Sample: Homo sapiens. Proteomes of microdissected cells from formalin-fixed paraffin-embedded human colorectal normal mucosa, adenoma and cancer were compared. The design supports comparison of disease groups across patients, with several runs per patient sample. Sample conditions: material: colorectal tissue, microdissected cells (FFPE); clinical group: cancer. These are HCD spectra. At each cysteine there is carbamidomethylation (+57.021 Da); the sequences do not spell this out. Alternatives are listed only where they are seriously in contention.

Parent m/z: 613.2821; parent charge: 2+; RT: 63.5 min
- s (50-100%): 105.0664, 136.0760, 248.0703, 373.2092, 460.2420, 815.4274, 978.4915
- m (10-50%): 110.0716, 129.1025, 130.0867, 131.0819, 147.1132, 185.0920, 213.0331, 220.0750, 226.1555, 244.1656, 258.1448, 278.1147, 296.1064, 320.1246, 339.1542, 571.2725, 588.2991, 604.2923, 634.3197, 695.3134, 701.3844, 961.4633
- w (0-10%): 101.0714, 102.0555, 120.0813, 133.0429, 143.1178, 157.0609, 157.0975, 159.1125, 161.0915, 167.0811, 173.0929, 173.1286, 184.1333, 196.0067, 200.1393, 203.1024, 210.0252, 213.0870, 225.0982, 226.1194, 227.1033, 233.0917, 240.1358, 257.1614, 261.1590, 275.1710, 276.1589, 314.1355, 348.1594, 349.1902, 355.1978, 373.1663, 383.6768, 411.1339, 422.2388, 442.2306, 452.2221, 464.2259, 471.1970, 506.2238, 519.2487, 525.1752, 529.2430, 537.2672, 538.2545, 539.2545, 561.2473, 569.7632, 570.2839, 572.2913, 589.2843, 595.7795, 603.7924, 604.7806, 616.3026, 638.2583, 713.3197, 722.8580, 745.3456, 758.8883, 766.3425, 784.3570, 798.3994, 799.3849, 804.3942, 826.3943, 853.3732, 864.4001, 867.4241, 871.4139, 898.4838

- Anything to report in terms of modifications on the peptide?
  No, none to report.

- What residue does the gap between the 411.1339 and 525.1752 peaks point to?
  With a residue mass of 114.0429, asparagine (N) matches the gap of 114.0413.

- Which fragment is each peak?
  147.1132 (y1 +K) | 276.1589 (y2 +E) | 373.2092 (y3 +P) | 460.2420 (y4 +S) | 588.2991 (y5 +Q) | 701.3844 (y6 +L) | 815.4274 (y7 +N) | 978.4915 (y8 +Y) | 569.7632 (y9^2 +C) | 248.0703 (b2 +SC) | 411.1339 (b3 +Y) | 525.1752 (b4 +N) | 638.2583 (b5 +L) | 129.1025 (y1-H2O) | 130.0867 (y1-NH3) | 258.1448 (y2-H2O) | 355.1978 (y3-H2O) | 442.2306 (y4-H2O) | 570.2839 (y5-H2O) | 571.2725 (y5-NH3) | 798.3994 (y7-NH3) | 961.4633 (y8-NH3) | 561.2473 (y9-NH3^2) | 220.0750 (a2) | 157.0975 (int. SP-CO) | 167.0811 (int. SP-H2O) | 185.0920 (int. SP) | 227.1033 (int. PE) | 278.1147 (int. YN) | 314.1355 (int. SPE) | 101.0714 (imm. Q) | 102.0555 (imm. E) | 133.0429 (imm. C(cam)) | 136.0760 (imm. Y)

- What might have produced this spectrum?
  * SCYNLQSPEK (0.99)

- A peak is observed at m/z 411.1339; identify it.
  The ion b3 gives the peak at m/z 411.1339; it corresponds to the first 3 residues (SCY), charge 1+.

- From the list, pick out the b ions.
  b2, b3, b4 and b5.